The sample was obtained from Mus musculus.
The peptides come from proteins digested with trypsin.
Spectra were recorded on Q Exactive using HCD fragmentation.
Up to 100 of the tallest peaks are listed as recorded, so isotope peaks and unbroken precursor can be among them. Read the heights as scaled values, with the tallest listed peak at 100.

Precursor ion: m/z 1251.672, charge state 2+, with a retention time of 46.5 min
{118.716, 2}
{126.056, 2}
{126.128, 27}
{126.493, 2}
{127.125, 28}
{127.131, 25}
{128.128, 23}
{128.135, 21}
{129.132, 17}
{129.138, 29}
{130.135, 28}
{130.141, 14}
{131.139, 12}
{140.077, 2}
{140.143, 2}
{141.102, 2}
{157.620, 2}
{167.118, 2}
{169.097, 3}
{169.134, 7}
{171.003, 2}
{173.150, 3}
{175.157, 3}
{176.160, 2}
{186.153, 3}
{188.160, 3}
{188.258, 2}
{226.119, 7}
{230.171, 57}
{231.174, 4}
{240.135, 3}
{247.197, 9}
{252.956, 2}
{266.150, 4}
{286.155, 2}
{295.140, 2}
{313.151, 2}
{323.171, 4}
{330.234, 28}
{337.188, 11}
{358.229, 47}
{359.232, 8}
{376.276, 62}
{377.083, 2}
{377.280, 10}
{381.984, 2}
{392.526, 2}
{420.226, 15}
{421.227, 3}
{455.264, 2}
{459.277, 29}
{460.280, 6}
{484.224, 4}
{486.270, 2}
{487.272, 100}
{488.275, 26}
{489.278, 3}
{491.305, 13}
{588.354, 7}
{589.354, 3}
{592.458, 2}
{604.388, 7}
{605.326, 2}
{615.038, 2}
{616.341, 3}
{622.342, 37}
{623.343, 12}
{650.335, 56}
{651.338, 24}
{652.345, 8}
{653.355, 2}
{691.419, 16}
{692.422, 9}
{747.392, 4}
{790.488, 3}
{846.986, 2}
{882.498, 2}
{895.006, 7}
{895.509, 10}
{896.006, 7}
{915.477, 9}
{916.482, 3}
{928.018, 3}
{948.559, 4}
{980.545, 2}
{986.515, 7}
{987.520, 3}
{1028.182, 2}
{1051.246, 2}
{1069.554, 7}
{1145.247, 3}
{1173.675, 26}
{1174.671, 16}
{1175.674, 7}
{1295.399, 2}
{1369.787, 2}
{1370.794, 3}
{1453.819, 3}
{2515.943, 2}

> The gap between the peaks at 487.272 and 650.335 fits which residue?
The interval measures 163.063 and matches tyrosine (Y), residue mass 163.063.

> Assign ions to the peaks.
y1 = 376.276 | y2 = 491.305 | y3 = 604.388 | y4 = 691.419 | y5 = 790.488 | y7 = 948.559 | y10 = 1173.675 | y12 = 1369.787 | b1 = 358.229 | b2 = 487.272 | b3 = 650.335 | b4 = 747.392 | b6 = 915.477 | b7 = 986.515 | b8-CH4SO = 1069.554 | a1 = 330.234 | a2 = 459.277 | a3 = 622.342 | PA-CO internal = 141.102 | PA internal = 169.097 | PGA internal = 226.119 | PAA internal = 240.135 | PPA internal = 266.150 | PGAS internal = 313.151 | PPAA internal = 337.188 | PPAAM(ox) internal = 484.224 | cleaved tag = 230.171 | reporter = 126.128 | reporter = 127.125 | reporter = 127.131 | reporter = 128.128 | reporter = 128.135 | reporter = 129.132 | reporter = 129.138 | reporter = 130.135 | reporter = 130.141 | reporter = 131.139 | cleaved tag isotope = 231.174 | b1 isotope = 359.232 | y1 isotope = 377.280 | a2 isotope = 460.280 | b2 isotope = 488.275 | b2 2nd isotope = 489.278 | a3 isotope = 623.343 | b3 isotope = 651.338 | b3 2nd isotope = 652.345 | y4 isotope = 692.422 | b6 isotope = 916.482 | b7 isotope = 987.520 | y10 isotope = 1174.671 | y10 2nd isotope = 1175.674 | y12 isotope = 1370.794

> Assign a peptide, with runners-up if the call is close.
  (tmt)-QEYPPAAM(ox)PVPGASAVSLDK(tmt) (99%)

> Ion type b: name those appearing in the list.
b1, b2, b3, b4, b6 and b7.

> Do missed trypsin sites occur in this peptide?
No missed cleavages.

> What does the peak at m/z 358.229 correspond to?
m/z: 358.229 | Ion: b1 | Description: the first residue (Q), charge 1+